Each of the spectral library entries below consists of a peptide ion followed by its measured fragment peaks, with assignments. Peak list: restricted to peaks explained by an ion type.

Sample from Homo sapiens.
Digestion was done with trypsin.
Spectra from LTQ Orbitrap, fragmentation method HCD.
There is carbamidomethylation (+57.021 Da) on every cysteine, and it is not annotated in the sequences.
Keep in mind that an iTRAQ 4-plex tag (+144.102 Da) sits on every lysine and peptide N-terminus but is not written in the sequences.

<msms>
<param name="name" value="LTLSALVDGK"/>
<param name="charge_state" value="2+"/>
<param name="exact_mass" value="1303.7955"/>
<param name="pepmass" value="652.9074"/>
<mz_array>833.484 746.452 743.475 675.415 643.901 630.392 612.384 562.331 559.359 541.347 472.326 463.264 454.316 444.330 359.242 348.237 341.231 291.215 145.108</mz_array>
<intensity_array>8 14 7 14 9 7 14 15 6 13 11 28 8 8 7 100 8 38 23</intensity_array>
<ann>"y7" "y6" "b6" "y5" "prec-H2O²⁺" "b5" "b5-H2O" "y4" "b4" "b4-H2O" "b3" "y3" "b3-H2O" "a3" "b2" "y2" "b2-H2O" "y1" "cleaved tag"</ann>
</msms>
How sure: very high